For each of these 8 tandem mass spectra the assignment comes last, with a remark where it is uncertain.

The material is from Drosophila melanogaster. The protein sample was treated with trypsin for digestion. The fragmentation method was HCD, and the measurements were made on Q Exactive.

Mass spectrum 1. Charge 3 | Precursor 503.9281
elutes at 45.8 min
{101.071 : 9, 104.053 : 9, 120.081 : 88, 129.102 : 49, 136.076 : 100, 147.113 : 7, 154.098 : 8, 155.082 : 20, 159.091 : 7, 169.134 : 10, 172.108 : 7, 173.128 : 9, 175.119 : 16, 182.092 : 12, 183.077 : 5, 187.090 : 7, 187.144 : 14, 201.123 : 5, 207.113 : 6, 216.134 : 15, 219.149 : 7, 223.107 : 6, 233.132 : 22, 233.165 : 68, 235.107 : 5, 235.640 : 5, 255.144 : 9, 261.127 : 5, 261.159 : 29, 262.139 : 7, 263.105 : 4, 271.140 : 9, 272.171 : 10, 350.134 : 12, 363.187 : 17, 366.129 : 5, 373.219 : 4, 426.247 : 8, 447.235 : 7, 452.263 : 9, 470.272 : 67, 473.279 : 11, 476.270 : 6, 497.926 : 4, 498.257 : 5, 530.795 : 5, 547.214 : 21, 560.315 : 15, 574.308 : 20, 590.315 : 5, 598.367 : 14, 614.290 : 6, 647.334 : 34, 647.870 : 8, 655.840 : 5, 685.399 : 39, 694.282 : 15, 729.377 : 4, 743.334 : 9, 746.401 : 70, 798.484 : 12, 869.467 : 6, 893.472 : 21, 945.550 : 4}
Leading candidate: QAYSDFLSKPTPR
How sure: very strong
Modifications: none; Bonds covered: 11 of 12; Termini: one end was not made by the enzyme; Order not fixed by the main ion series: Q1-A2
Assignments: 101.07 = a(1), 120.08 = F immonium, 136.08 = Y immonium, 172.11 = a(2), 173.13 = internal-LS-CO, 175.12 = y(1), 182.09 = b(2)-H2O, 183.08 = b(2)-NH3, 201.12 = internal-LS, 207.11 = internal-AY-CO, 216.13 = internal-SK, 233.17 = internal-FL-CO, 235.11 = internal-AY, 235.64 = y(4)++, 255.14 = y(2)-NH3, 261.16 = internal-FL, 272.17 = y(2), 350.13 = internal-SDF, 366.13 = internal-YSD, 373.22 = y(3), 452.26 = y(4)-H2O, 470.27 = y(4), 473.28 = y(8)++, 497.93 = parent-H2O+++, 498.26 = parent-NH3+++, 530.80 = y(9)++, 547.21 = b(5)-H2O, 574.31 = y(10)++, 598.37 = y(5), 655.84 = y(11)++, 685.40 = y(6), 694.28 = b(6)-H2O, 798.48 = y(7), 945.55 = y(8)

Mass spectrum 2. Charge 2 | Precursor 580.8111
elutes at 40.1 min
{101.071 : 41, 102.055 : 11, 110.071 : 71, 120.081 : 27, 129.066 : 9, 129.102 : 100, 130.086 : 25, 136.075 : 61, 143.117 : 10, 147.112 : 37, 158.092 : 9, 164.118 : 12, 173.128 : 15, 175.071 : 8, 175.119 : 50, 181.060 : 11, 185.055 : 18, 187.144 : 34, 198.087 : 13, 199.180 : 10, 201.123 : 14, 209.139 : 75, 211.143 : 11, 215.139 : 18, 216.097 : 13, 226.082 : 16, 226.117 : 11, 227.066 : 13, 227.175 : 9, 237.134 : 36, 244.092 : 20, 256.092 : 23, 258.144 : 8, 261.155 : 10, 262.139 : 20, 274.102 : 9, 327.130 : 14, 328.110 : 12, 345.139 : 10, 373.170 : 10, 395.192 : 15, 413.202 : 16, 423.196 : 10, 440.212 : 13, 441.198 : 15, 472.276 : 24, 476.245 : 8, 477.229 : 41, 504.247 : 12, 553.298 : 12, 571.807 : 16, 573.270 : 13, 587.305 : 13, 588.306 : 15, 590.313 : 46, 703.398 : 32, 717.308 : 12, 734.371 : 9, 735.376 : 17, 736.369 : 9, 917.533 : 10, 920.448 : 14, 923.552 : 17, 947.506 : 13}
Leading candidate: QDTLILSQN[Deamidated]K
How sure: very strong
Modifications: deamidation on N9; Bonds covered: 7 of 9; Order not fixed by the main ion series: Q1-D2, S7-Q8
Assignments: 101.07 = a(1), 129.10 = y(1)-H2O, 130.09 = y(1)-NH3, 147.11 = y(1), 216.10 = a(2), 226.08 = b(2)-H2O, 227.07 = b(2)-NH3, 244.09 = b(2), 262.14 = y(2), 327.13 = b(3)-H2O, 328.11 = b(3)-NH3, 345.14 = b(3), 373.17 = y(3)-NH3, 440.21 = b(4)-H2O, 441.20 = b(4)-NH3, 477.23 = y(4), 553.30 = b(5)-H2O, 571.81 = parent-H2O++, 590.31 = y(5), 703.40 = y(6), 917.53 = y(8)

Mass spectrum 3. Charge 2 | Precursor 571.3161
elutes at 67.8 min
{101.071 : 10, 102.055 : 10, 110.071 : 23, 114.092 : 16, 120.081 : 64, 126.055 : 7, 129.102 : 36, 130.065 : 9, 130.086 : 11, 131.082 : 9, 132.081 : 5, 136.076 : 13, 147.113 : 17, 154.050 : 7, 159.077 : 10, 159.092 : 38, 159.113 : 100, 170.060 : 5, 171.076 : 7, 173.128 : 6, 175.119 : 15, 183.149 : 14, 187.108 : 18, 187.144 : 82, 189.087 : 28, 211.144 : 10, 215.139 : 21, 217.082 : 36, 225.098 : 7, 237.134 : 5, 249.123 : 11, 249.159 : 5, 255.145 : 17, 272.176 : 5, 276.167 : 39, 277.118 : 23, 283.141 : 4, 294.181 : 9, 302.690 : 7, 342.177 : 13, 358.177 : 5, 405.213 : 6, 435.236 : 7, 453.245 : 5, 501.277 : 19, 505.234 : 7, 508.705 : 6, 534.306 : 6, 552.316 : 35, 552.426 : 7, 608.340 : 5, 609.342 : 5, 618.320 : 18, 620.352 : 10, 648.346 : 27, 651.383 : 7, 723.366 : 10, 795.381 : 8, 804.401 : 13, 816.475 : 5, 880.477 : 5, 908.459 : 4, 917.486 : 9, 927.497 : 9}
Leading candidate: TIFEVPLSHV
How sure: moderate
Assignments: 102.06 = E immonium, 110.07 = H immonium, 120.08 = F immonium, 187.14 = a(2), 215.14 = b(2), 237.13 = y(2)-H2O, 255.15 = y(2), 342.18 = y(3), 435.24 = internal-PLSH, 534.31 = y(5)-H2O, 552.32 = y(5), 651.38 = y(6), 927.50 = y(8)

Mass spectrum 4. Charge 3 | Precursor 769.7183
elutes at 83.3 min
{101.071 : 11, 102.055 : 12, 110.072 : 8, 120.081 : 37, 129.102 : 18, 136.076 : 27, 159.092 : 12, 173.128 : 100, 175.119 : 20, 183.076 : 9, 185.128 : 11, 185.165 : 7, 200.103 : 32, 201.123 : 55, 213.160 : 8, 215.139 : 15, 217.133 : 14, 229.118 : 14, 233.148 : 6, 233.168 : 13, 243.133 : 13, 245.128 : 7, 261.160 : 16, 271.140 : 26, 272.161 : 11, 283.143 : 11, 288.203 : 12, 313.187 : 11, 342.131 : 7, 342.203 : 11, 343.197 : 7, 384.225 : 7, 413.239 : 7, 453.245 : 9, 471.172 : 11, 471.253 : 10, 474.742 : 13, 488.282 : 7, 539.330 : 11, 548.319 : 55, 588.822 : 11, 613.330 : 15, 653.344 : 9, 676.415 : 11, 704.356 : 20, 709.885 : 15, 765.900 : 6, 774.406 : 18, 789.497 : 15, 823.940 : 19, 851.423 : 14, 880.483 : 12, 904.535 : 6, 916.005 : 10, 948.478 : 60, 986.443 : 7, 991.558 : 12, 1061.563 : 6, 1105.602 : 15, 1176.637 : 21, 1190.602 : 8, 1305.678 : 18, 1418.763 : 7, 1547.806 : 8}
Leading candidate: LFAPDEETTIELPFSEAELR
How sure: strong
Modifications: none; Bonds covered: 9 of 19; Termini: one end was not made by the enzyme; Order not fixed by the main ion series: L1-F2, A3-I10, S15-E16, A17-E18
Assignments: 102.06 = E immonium, 120.08 = F immonium, 175.12 = y(1), 261.16 = b(2), 288.20 = y(2), 342.13 = internal-PDE, 471.17 = internal-PDEE, 471.25 = y(4)-NH3, 474.74 = y(8)++, 488.28 = y(4), 704.36 = y(6), 851.42 = y(7), 948.48 = y(8), 986.44 = b(9)-H2O, 1061.56 = y(9), 1190.60 = y(10)

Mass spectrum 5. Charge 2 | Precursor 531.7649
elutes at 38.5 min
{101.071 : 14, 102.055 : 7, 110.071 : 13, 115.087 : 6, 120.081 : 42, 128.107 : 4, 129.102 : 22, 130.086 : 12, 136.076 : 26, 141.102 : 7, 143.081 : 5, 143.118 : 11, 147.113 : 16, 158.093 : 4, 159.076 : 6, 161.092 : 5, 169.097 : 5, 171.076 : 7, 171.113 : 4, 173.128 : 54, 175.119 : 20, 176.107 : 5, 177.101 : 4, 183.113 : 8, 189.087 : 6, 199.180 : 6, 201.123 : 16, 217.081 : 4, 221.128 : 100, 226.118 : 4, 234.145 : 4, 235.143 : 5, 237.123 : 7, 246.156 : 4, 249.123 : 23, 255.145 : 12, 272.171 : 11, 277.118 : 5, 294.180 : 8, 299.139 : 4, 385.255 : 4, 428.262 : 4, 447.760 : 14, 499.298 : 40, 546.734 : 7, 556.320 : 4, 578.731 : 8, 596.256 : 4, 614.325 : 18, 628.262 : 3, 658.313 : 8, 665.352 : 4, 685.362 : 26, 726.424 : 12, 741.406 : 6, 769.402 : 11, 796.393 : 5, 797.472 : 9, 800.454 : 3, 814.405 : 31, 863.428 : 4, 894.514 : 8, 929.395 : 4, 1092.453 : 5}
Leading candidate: TFEAN[Deamidated]NLPR
How sure: very strong
Modifications: deamidation on N5; Bonds covered: 7 of 8; Order not fixed by the main ion series: T1-F2
Assignments: 102.06 = E immonium, 120.08 = F immonium, 158.09 = y(1)-NH3, 175.12 = y(1), 221.13 = a(2), 249.12 = b(2), 255.15 = y(2)-NH3, 272.17 = y(2), 277.12 = internal-FE, 385.26 = y(3), 499.30 = y(4), 614.33 = y(5), 685.36 = y(6), 796.39 = y(7)-H2O, 814.41 = y(7)

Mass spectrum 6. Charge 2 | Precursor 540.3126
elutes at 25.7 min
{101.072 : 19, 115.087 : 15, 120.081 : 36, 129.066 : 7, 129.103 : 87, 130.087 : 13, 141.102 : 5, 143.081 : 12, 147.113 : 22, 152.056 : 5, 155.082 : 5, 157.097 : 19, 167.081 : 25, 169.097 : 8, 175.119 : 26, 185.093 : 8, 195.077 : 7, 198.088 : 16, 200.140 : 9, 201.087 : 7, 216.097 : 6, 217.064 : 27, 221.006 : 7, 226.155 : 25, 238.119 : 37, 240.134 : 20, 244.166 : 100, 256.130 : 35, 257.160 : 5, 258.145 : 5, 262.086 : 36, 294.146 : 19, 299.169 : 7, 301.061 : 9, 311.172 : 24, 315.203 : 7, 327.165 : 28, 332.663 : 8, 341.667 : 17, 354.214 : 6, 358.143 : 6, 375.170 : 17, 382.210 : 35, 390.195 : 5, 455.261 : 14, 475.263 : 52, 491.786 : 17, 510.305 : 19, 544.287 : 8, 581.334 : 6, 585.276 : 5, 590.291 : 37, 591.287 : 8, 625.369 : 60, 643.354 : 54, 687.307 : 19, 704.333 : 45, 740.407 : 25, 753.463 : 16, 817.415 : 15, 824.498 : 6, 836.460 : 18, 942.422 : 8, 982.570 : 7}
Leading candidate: PSAAKPAAAAPK
How sure: very strong
Modifications: none; Bonds covered: 8 of 11; Termini: one end was not made by the enzyme; Order not fixed by the main ion series: P6-A9
Assignments: 129.10 = y(1)-H2O, 130.09 = y(1)-NH3, 147.11 = y(1), 157.10 = a(2), 167.08 = b(2)-H2O, 185.09 = b(2), 226.16 = y(2)-H2O, 238.12 = b(3)-H2O, 240.13 = internal-PAA, 244.17 = y(2), 256.13 = b(3), 311.17 = internal-PAAA, 315.20 = y(3), 327.17 = b(4), 382.21 = internal-PAAAA, 455.26 = b(5), 491.79 = y(11)++, 625.37 = y(7), 753.46 = y(8), 824.50 = y(9), 836.46 = b(10), 982.57 = y(11)

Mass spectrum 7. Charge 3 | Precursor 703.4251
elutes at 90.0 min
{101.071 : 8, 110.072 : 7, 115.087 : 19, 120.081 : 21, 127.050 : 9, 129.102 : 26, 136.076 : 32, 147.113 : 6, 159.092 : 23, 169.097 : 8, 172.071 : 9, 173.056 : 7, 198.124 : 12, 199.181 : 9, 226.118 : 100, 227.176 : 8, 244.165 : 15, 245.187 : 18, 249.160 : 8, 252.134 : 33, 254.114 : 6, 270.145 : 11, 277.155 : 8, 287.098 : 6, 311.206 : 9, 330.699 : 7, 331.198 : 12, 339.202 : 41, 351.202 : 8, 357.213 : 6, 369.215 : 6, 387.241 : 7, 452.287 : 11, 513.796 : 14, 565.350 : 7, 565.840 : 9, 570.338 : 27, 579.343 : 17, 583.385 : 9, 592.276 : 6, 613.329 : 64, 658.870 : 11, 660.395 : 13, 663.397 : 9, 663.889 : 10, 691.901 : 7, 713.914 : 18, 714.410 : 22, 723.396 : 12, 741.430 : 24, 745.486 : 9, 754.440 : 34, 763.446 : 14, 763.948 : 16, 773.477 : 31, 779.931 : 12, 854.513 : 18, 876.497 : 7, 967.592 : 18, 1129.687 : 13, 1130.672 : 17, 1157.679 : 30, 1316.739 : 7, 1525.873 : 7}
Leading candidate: VRPVAHIPSSIPATVPQILI
How sure: strong
Modifications: none; Bonds covered: 7 of 19; Termini: one end was not made by the enzyme; Order not fixed by the main ion series: V1-H6, P8-I11, P12-A13, P16-I18
Assignments: 101.07 = Q immonium, 110.07 = H immonium, 120.08 = b(2)-NH3++, 227.18 = y(2)-H2O, 245.19 = y(2), 252.13 = internal-PAT-H2O, 270.15 = internal-PAT, 330.70 = b(6)++, 339.20 = internal-PQI, 369.22 = internal-SIPA, 387.24 = b(7)++, 452.29 = internal-PQIL, 513.80 = b(10)-H2O++, 570.34 = b(11)-H2O++, 579.34 = b(11)++, 583.39 = y(5), 660.40 = b(6), 663.40 = b(13)++, 713.91 = b(14)++, 714.41 = b(14)++ isotope, 745.49 = a(7), 754.44 = b(15)-H2O++, 763.45 = b(15)++, 763.95 = b(15)++ isotope, 773.48 = b(7), 1129.69 = a(11), 1157.68 = b(11), 1525.87 = b(15)

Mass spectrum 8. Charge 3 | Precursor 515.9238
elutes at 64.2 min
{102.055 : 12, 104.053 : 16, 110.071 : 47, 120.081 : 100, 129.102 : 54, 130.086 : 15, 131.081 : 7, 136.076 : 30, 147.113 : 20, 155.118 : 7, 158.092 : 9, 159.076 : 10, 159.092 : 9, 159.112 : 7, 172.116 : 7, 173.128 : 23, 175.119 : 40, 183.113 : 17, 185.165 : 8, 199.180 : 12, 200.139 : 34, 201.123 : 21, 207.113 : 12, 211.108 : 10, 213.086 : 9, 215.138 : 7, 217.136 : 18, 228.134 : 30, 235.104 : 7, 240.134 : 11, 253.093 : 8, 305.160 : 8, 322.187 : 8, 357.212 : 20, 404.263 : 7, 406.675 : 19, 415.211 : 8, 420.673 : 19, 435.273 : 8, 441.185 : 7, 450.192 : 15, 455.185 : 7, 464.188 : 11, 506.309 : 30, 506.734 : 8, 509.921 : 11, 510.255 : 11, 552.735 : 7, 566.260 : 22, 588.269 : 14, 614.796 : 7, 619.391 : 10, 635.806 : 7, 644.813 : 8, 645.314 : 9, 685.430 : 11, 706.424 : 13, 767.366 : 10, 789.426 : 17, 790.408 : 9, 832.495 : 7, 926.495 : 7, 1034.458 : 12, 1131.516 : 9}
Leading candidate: ASVISASGESIAIFR and a calcium ion in place of two protons (+37.947 Da), position not fixed by the fragments
How sure: strong
Assignments: 120.08 = F immonium, 131.08 = a(2), 158.09 = y(1)-NH3, 159.08 = b(2), 175.12 = y(1), 240.13 = b(3)-H2O, 305.16 = y(2)-NH3, 322.19 = y(2), 435.27 = y(3), 506.31 = y(4), 509.92 = parent-H2O+++, 510.26 = parent-H2O+++ isotope, 588.27 = y(11)++, 619.39 = y(5), 635.81 = y(12)-H2O++, 644.81 = y(12)++, 645.31 = y(12)++ isotope, 706.42 = y(6)